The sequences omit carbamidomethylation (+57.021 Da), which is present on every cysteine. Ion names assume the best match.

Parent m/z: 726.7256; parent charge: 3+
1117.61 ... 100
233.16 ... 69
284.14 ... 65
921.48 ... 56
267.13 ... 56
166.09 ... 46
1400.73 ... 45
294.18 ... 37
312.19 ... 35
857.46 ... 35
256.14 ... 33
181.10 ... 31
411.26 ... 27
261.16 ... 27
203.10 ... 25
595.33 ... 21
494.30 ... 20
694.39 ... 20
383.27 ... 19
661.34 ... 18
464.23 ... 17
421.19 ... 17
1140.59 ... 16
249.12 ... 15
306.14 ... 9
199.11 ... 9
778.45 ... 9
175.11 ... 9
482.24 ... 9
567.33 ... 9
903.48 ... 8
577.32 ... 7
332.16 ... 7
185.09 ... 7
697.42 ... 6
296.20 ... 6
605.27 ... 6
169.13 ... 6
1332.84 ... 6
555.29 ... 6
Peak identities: {"166.09": "y1", "175.11": "internal TT-CO", "181.10": "internal PT-H2O", "185.09": "internal TT-H2O", "199.11": "internal PT", "203.10": "internal TT", "233.16": "a2", "249.12": "y2-H2O", "256.14": "internal PW-CO", "261.16": "b2", "267.13": "y2", "284.14": "internal PW", "294.18": "internal PVP", "312.19": "internal PTL", "411.26": "internal PTLV", "421.19": "b3", "482.24": "internal PWPT", "577.32": "internal PVPWP", "605.27": "b5-H2O", "694.39": "internal PWPTLV", "903.48": "b8-H2O", "921.48": "b8", "1117.61": "b10", "1400.73": "b12"}
Matches:
1. FICTTGKLPVPWPTLVTTF (0.90)
PTMs: only the fixed ones; Elemental formula: C105H160N22O26S; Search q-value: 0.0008; Taxon: Aequorea victoria; Observed mass: 2177.155 Da; Peptide ends: one end was not made by the enzyme; Order not shown by the fragments: F1-I2, T4-L8, P9-V10, P11-W12, P13-T17

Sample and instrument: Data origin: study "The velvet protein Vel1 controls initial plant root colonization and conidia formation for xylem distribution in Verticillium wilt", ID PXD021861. Species of origin: Verticillium dahliae JR2. The sample: strain: JR2; material: mycelium; medium: potato dextrose medium; time: 72 h growth; extract: GFP-Trap affinity pull-down. Protein cleavage by trypsin. Acquisition was done on Q Exactive HF. Processing: isotope clusters collapsed and converted to charge 1; other peaks left as measured.